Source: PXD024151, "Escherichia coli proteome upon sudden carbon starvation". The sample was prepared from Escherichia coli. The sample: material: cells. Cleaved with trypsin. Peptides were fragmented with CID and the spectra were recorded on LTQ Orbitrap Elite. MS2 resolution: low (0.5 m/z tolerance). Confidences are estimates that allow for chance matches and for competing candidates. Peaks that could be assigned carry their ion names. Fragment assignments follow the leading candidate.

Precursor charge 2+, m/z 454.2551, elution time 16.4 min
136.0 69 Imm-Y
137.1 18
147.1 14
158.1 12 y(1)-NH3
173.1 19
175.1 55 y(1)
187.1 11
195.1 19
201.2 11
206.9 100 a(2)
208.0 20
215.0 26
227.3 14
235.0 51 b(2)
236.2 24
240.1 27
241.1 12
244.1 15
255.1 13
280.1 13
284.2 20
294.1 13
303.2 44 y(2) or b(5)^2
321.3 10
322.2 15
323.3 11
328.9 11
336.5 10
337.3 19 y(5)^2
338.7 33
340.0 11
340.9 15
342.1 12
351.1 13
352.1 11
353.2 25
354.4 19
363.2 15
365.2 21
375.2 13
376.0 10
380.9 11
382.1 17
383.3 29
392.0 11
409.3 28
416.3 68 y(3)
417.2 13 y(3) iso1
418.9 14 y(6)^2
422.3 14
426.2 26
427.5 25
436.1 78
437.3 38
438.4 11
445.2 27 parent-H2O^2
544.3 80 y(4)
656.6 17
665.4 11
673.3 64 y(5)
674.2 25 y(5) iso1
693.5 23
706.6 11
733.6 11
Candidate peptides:
1) AYEKLQR, probability 99%
Backbone bonds with an ion: 5 of 6
Protein match: Ribosomal protein S12 methylthiotransferase accessory factor YcaO (ycaO, P75838)